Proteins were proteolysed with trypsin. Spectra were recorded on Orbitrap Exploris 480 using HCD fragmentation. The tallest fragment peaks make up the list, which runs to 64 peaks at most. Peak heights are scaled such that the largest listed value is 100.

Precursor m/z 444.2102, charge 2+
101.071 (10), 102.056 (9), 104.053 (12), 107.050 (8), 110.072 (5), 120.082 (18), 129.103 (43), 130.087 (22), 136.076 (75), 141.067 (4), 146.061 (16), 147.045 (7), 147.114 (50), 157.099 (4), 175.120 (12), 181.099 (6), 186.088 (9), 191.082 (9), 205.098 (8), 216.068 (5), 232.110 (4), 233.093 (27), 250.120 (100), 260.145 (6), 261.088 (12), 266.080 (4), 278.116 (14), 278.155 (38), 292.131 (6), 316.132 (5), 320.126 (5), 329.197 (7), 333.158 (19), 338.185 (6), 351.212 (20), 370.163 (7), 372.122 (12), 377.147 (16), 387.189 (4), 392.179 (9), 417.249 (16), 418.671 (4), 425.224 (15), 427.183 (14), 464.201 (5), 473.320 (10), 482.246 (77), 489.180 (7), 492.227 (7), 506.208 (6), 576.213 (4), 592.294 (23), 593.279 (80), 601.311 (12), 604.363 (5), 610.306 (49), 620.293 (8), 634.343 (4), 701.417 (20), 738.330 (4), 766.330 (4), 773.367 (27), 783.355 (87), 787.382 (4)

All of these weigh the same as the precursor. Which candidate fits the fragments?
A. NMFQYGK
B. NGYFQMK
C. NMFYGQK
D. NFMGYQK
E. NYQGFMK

E, peptide NYQGFMK. Matched b and y ions per candidate: 3 for A, 4 for B, 3 for C, 3 for D and 8 for E.

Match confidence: 99%
What each peak is:
y1 +K 147.11
y2 +M 278.16
y3 +F 425.22
y4 +G 482.25
y5 +Q 610.31
y6 +Y 773.37
y6++ 387.19
b2 +NY 278.12
y1-H2O 129.10
y1-NH3 130.09
y2-H2O 260.15
y5-NH3 593.28
b2-NH3 261.09
a2 250.12
internal-QG 186.09
internal-GF 205.10
internal-YQ 292.13
internal-QGF 333.16
internal-QGFM 464.20
Q immonium 101.07
M immonium 104.05
F immonium 120.08
Y immonium 136.08